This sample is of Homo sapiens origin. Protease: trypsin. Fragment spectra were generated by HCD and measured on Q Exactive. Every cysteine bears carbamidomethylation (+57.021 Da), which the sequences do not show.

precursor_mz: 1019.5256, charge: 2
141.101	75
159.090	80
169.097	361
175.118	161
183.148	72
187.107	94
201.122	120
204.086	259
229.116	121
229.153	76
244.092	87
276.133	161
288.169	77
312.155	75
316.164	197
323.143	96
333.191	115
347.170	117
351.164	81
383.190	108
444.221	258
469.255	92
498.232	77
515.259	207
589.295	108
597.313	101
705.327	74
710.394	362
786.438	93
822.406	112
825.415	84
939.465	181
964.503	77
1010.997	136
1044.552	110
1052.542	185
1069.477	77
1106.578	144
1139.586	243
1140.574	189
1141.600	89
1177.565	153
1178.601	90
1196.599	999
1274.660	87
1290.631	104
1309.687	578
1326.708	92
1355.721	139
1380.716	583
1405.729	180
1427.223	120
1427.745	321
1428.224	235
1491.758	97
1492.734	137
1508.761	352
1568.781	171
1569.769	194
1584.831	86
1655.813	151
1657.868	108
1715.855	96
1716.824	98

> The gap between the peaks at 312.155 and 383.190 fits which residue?
The spacing comes out at 71.035. That corresponds to alanine (A), residue mass 71.037.

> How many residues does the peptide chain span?
Residues: 18.

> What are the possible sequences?
1) DVPAFQALGSLNDLQFFR: secure

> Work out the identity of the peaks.
int(PA-CO) 141.101; int(PA) 169.097; y1 175.118; a2 187.107; int(SL) 201.122; int(DL) 229.116; int(FQ) 276.133; b3 312.155; int(PAF) 316.164; int(AFQ) 347.170; b4 383.190; int(PAFQ) 444.221; y3 469.255; int(PAFQA) 515.259; y4 597.313; y5 710.394; y6 825.415; y7 939.465; prec-NH3 2+ 1010.997; y8 1052.542; y9 1139.586; y10-H2O 1178.601; y10 1196.599; y11 1309.687; y12 1380.716; y13-NH3 1491.758; y13 1508.761; b15 1569.769; y14 1655.813; b16 1716.824